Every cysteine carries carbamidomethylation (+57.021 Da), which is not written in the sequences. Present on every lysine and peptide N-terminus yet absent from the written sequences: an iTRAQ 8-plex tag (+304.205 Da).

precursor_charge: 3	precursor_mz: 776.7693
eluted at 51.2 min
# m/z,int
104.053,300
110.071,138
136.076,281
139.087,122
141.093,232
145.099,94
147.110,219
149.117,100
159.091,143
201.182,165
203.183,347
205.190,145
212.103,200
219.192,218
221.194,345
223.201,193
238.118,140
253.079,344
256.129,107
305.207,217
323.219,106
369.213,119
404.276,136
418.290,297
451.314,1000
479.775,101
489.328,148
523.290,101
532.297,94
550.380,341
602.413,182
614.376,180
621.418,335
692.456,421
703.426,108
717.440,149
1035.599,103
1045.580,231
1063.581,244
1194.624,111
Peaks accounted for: [(451.314, "y_1 +K"), (550.380, "y_2 +V"), (621.418, "y_3 +A"), (692.456, "y_4 +A"), (1035.599, "y_7 +DDI"), (418.290, "b_1 +I"), (489.328, "b_2 +A"), (602.413, "b_3 +I"), (717.440, "b_4 +D"), (1063.581, "b_8"), (1194.624, "b_9 +M"), (1045.580, "b_8-H2O"), (104.053, "imm M")]
Candidates, best first:
1) IAIDTTGSMVDDIAAVK (0.99)
Chemical formula: C87[13C]14H174N24[15N]2O33S | Calculated mass: 2327.2868 Da | Error: -0.3 ppm | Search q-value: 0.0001 | Precursor neutral mass: 2327.286 Da

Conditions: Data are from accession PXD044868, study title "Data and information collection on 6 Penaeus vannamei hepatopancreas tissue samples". Organism of origin: Penaeus vannamei. The sample: material: hepatopancreas; treatment: white spot syndrome virus infection; time: 12 h post infection. The proteins were cleaved with trypsin. Spectrometer: Q Exactive HF.